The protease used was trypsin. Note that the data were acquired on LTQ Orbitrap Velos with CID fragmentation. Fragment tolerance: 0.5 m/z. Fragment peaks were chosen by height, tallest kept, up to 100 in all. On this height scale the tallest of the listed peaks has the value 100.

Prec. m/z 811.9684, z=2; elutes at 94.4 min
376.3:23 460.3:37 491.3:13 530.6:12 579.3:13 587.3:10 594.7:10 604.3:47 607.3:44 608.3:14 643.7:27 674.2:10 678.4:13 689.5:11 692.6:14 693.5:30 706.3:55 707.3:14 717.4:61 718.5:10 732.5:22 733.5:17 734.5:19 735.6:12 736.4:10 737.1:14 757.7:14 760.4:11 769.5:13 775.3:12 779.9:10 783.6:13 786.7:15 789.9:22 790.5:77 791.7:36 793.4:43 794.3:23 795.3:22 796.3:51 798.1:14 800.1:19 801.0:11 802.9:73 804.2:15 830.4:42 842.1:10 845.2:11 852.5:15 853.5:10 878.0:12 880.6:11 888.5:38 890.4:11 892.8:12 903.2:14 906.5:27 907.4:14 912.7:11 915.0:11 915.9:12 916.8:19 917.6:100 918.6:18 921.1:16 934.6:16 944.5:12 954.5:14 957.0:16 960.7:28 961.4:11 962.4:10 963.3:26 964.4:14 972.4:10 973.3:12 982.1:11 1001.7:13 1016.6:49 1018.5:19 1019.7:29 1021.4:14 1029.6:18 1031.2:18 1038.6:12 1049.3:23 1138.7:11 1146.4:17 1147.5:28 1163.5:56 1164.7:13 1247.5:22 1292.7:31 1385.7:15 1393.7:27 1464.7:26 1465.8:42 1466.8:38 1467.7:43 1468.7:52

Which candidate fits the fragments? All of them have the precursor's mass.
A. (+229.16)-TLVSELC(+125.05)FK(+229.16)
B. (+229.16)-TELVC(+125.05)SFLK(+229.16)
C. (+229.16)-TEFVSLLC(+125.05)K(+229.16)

The peptide is (+229.16)-TEFVSLLC(+125.05)K(+229.16) (C). For the b and y ions, the match counts are 3 for A, 5 for B and 15 for C.

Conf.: 99%
What each peak is: y1 376.3, b2 460.3, a3 579.3, y2 604.3, b3 607.3, b3 isotope 608.3, b4 706.3, b4 isotope 707.3, y3 717.4, y3 isotope 718.5, b5-H2O 775.3, b5 793.4, b5 isotope 794.3, precursor-H2O^2+ 802.9, y4 830.4, b6-H2O 888.5, b6 906.5, b6 isotope 907.4, y5 917.6, y5 isotope 918.6, b7-H2O 1001.7, y6 1016.6, b7 1019.7, y7 1163.5, y7 isotope 1164.7, b8 1247.5, y8 1292.7